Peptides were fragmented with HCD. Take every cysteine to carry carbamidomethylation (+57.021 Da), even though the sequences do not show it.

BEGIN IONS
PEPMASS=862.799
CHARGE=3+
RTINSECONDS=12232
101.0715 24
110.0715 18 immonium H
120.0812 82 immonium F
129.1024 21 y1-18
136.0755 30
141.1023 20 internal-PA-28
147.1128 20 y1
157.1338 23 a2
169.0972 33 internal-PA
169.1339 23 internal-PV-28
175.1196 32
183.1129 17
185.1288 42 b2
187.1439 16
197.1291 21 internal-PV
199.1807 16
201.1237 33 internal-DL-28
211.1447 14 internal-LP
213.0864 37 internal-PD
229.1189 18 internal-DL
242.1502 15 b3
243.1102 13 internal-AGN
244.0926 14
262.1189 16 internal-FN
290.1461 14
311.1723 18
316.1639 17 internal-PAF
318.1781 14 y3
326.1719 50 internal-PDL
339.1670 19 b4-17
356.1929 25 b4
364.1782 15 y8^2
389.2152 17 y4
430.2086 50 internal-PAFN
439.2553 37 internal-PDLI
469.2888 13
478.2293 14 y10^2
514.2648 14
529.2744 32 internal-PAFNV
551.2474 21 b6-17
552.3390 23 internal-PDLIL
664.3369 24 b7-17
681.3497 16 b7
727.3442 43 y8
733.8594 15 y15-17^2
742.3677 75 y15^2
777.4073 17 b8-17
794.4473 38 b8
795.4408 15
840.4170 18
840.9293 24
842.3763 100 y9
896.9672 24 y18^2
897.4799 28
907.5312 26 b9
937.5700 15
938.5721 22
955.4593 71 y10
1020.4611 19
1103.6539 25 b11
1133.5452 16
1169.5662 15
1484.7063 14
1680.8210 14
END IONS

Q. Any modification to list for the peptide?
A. Yep: deamidation on N18.

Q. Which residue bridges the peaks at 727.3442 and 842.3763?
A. Measured gap 115.0321 versus residue mass 115.0269: a match to asparagine (N) with deamidation.

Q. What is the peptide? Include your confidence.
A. LAGNPDLILPVPAFNVIN(+0.98)GGSHAGNK
Confidence: confident, 99%
Also possible: none

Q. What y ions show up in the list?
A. y1, y3, y4, y8, y9, y10, y15 and y18.

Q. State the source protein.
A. Beta-enolase (ENO3, P13929), residues 137 to 162.

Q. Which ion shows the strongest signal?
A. The ion at m/z 842.3763 is y9, corresponding to the last 9 residues (NGGSHAGNK), charge 1+.

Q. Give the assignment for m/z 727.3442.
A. The signal at m/z 727.3442 corresponds to y8, namely the last 8 residues (GGSHAGNK), charge 1+.